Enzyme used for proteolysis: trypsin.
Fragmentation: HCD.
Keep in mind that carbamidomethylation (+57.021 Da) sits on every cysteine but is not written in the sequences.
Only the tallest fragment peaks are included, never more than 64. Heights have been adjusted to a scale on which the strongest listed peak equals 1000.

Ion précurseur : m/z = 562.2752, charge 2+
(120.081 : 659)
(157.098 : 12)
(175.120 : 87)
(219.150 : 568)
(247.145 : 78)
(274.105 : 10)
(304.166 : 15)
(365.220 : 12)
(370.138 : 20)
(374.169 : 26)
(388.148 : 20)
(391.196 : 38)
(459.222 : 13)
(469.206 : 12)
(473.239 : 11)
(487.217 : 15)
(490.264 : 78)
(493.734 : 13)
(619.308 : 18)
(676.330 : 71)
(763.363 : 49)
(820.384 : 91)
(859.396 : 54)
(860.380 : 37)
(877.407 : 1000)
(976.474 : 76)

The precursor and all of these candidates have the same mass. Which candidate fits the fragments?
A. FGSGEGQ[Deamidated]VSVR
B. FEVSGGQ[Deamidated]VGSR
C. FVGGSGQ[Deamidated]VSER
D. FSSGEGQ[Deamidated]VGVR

FVGGSGQ[Deamidated]VSER, candidate C. Matched b and y fragment ions: 2 for A, 2 for B, 11 for C and 2 for D.

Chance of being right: 99%
Identified fragments:
y1 +R	175.120
y3 +SE	391.196
y4 +V	490.264
y5 +Q[Deamidated]	619.308
y6 +G	676.330
y7 +S	763.363
y9 +GG	877.407
y10 +V	976.474
b2 +FV	247.145
b3 +G	304.166
b9	820.384
y3-NH3	374.169
y4-NH3	473.239
y9-H2O	859.396
y9-NH3	860.380
a2	219.150
VG internal	157.098
SGQ[Deamidated] internal	274.105
Imm-F	120.081